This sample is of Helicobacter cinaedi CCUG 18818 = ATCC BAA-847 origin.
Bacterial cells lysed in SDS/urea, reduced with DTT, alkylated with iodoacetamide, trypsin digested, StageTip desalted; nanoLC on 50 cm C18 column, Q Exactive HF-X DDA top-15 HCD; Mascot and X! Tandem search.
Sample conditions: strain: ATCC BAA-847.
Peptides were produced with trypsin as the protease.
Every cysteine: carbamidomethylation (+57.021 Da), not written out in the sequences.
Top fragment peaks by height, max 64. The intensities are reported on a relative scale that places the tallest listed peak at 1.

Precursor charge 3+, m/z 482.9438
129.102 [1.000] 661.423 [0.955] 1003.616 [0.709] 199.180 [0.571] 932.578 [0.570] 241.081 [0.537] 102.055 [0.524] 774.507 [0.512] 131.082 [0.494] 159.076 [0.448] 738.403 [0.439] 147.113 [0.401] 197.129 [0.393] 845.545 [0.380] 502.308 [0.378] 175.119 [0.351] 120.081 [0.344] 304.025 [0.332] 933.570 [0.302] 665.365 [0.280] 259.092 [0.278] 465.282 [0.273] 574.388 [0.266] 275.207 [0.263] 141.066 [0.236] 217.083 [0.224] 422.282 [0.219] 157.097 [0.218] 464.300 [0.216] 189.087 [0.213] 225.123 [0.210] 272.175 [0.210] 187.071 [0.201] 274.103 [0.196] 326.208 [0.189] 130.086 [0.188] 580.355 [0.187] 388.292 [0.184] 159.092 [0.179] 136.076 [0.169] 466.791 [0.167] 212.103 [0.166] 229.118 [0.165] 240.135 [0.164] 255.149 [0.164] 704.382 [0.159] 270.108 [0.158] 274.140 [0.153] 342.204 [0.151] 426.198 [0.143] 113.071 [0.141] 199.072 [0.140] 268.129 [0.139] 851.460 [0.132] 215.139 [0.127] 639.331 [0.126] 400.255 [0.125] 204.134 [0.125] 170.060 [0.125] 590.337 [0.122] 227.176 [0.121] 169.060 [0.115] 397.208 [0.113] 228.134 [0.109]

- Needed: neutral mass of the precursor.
  From (m/z − 1.00728) × 3 we get 1445.810 Da.

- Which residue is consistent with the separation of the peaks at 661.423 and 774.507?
  The spacing comes out at 113.084. That corresponds to leucine or isoleucine (L/I), residue mass 113.084.

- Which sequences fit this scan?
  ASEGVASAISSVLKK (near certain)

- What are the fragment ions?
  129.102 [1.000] [y1-H2O] 661.423 [0.955] [y6] 1003.616 [0.709] [y10] 199.180 [0.571] [none] 932.578 [0.570] [y9] 241.081 [0.537] [none] 102.055 [0.524] [immonium E] 774.507 [0.512] [y7] 131.082 [0.494] [a2] 159.076 [0.448] [b2] 738.403 [0.439] [none] 147.113 [0.401] [y1] 197.129 [0.393] [none] 845.545 [0.380] [y8] 502.308 [0.378] [y10++] 175.119 [0.351] [none] 120.081 [0.344] [none] 304.025 [0.332] [none] 933.570 [0.302] [none] 665.365 [0.280] [none] 259.092 [0.278] [none] 465.282 [0.273] [none] 574.388 [0.266] [y5] 275.207 [0.263] [y2] 141.066 [0.236] [b2-H2O] 217.083 [0.224] [none] 422.282 [0.219] [none] 157.097 [0.218] [none] 464.300 [0.216] [none] 189.087 [0.213] [none] 225.123 [0.210] [none] 272.175 [0.210] [none] 187.071 [0.201] [none] 274.103 [0.196] [int(SEG)] 326.208 [0.189] [none] 130.086 [0.188] [y1-NH3] 580.355 [0.187] [y12++] 388.292 [0.184] [y3] 159.092 [0.179] [none] 136.076 [0.169] [none] 466.791 [0.167] [y9++] 212.103 [0.166] [none] 229.118 [0.165] [none] 240.135 [0.164] [none] 255.149 [0.164] [none] 704.382 [0.159] [none] 270.108 [0.158] [b3-H2O] 274.140 [0.153] [int(SSV)] 342.204 [0.151] [none] 426.198 [0.143] [b5-H2O] 113.071 [0.141] [none] 199.072 [0.140] [none] 268.129 [0.139] [none] 851.460 [0.132] [none] 215.139 [0.127] [none] 639.331 [0.126] [none] 400.255 [0.125] [none] 204.134 [0.125] [none] 170.060 [0.125] [none] 590.337 [0.122] [none] 227.176 [0.121] [none] 169.060 [0.115] [none] 397.208 [0.113] [none] 228.134 [0.109] [int(GVA)]